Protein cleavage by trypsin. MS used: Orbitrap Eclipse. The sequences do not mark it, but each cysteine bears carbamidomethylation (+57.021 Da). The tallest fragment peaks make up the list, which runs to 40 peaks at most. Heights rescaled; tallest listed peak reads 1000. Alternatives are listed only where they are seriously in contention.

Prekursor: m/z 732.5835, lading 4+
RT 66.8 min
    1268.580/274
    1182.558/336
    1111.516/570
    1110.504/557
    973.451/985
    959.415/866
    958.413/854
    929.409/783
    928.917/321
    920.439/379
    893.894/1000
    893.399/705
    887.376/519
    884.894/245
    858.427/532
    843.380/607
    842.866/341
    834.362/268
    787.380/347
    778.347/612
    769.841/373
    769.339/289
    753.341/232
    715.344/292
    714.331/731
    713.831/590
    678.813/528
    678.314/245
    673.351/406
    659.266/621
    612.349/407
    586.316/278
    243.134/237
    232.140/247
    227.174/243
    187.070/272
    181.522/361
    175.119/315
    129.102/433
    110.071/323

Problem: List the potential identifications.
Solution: GDKGEGDIDALATEEASSAHDANSPWAGR
How sure: 0.99
Close rivals: -

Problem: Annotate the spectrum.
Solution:
- 175.12: y1+
- 232.14: y2+
- 586.32: y5+
- 673.35: y6+
- 787.38: y7+
- 858.43: y8+
- 973.45: y9+
- 1110.50: y10+
- 1268.58: y12+
- 678.31: y13++
- 713.83: y14++
- 778.35: y15++
- 842.87: y16++
- 893.40: y17++
- 928.92: y18++
- 659.27: b7+
- 887.38: b9+
- 958.41: b10+
- 769.34: y15-H2O++
- 769.84: y15-NH3++
- 834.36: y16-NH3++
- 884.89: y17-NH3++
- 187.07: int(GE)
- 110.07: imm H
- 714.33: y14++ isotope
- 893.89: y17++ isotope
- 959.42: b10+ isotope
- 1111.52: y10+ isotope

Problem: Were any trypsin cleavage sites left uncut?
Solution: Number missed: 1, directly after K3.

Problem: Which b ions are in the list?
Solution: b7, b9 and b10.

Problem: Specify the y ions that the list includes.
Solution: y1, y2, y5, y6, y7, y8, y9, y10, y12, y13, y14, y15, y16, y17 and y18.